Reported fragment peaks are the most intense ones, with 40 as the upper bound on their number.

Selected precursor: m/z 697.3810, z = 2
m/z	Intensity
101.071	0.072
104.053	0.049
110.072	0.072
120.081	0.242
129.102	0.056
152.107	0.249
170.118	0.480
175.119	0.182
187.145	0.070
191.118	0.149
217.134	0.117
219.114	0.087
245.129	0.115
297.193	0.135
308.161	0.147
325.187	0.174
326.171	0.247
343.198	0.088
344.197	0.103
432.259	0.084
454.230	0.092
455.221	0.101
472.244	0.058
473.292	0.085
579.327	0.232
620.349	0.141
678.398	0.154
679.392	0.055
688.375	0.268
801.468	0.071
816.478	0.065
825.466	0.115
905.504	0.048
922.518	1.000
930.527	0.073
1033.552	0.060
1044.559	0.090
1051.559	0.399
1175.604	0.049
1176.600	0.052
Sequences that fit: {"QK[hydroxyisobutyryl]EPFVFASVR": "90%"}
Modified residues: hydroxyisobutyrylation on K2; Error: +5.2 ppm; Explained intensity: 68%; Organism: Mus musculus; Measured neutral mass: 1392.747 Da; Residues the ladder does not order: Q1-K2, S9-V10
Ions assigned: 101.071 = a1+; 120.081 = Imm-F; 175.119 = y1+; 191.118 = FA-CO internal; 217.134 = PF-CO internal; 219.114 = FA internal; 245.129 = PF internal; 325.187 = b2-H2O+; 326.171 = b2-NH3+; 343.198 = b2+; 344.197 = y3-NH3+; 432.259 = y4+; 454.230 = b3-H2O+; 455.221 = b3-NH3+; 472.244 = b3+; 579.327 = y5+; 678.398 = y6+; 688.375 = p-H2O++; 825.466 = y7+; 905.504 = y8-NH3+; 922.518 = y8+; 1033.552 = b8+; 1051.559 = y9+

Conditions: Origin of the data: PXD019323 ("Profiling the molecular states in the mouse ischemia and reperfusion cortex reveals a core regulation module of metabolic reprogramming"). The origin of the sample is Mus musculus. Proteolytic enzyme: trypsin. Instrument and fragmentation method: Q Exactive Plus, HCD.